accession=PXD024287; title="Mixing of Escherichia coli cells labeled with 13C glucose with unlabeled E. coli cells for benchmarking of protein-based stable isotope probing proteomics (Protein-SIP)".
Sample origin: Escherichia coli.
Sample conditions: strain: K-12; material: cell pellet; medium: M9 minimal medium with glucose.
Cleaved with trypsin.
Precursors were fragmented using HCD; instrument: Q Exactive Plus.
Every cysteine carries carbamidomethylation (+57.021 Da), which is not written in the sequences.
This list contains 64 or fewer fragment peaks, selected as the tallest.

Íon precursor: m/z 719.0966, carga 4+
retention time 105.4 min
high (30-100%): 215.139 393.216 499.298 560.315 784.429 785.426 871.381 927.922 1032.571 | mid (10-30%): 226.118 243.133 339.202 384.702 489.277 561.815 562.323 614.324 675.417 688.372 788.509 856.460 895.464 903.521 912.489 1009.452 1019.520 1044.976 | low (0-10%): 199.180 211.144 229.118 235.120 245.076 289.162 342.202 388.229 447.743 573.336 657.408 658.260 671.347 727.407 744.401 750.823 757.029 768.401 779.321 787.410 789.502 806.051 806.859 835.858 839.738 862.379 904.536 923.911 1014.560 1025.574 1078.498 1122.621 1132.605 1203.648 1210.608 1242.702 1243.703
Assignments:
| m/z | ion |
|---|---|
| 289.162 | y(2) |
| 388.229 | y(3) |
| 489.277 | y(4) |
| 560.315 | y(5) |
| 688.372 | y(6) |
| 785.426 | y(7) |
| 393.216 | y(7)^2+ |
| 856.460 | y(8) |
| 1019.520 | y(9) |
| 1132.605 | y(10) |
| 1203.648 | y(11) |
| 1078.498 | y(19)^2+ |
| 243.133 | b(2) |
| 671.347 | y(6)-NH3 |
| 768.401 | y(7)-NH3 |
| 384.702 | y(7)-NH3^2+ |
| 215.139 | a(2) |
Match: IENTFLSEDQVDQLALYAPQATVNR and a calcium ion in place of two protons (+37.947 Da), position not fixed by the fragments
Probability: 0.90
Species: Escherichia coli; Neutral mass: 2872.357 Da